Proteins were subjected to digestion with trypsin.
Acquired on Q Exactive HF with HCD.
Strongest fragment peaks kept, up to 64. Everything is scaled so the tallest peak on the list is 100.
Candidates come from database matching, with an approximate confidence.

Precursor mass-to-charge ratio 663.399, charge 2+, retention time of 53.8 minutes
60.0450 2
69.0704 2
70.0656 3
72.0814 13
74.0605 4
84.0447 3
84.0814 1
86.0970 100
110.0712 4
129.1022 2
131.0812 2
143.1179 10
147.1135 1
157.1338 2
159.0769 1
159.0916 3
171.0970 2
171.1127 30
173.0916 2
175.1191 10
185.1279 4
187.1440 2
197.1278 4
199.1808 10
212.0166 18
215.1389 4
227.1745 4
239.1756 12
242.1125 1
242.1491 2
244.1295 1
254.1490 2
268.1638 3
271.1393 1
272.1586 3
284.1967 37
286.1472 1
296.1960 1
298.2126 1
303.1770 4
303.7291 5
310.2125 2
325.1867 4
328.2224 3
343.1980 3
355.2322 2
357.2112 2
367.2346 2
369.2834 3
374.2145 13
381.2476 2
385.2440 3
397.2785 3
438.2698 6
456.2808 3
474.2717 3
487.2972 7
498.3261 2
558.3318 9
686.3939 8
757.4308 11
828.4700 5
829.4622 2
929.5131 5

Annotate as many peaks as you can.
y1+ = 175.1191 | y2+ = 303.1770 | y3+ = 374.2145 | y4+ = 487.2972 | y5+ = 558.3318 | y6+ = 686.3939 | y7+ = 757.4308 | y8+ = 828.4700 | y9+ = 929.5131 | b2+ = 171.1127 | b3+ = 284.1967 | b4+ = 397.2785 | b5+ = 498.3261 | y2-NH3+ = 286.1472 | a2+ = 143.1179 | a4+ = 369.2834 | internal AI-CO = 157.1338 | internal TA = 173.0916 | internal AI = 185.1279 | internal IT-CO = 187.1440 | internal IT-H2O = 197.1278 | internal II-CO = 199.1808 | internal IT = 215.1389 | internal II = 227.1745 | internal TAA = 244.1295 | internal AAQ = 271.1393 | internal AII = 298.2126 | internal IIT-H2O = 310.2125 | internal IIT = 328.2224 | internal ITAA = 357.2112 | imm V = 72.0814 | imm T = 74.0605 | imm Q-NH3 = 84.0447 | imm L/I = 86.0970

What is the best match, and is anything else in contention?
VAIITAAQALAQR, 0.99

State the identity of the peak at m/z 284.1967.
m/z 284.1967 represents b3+, namely the first 3 residues (VAI), charge 1+.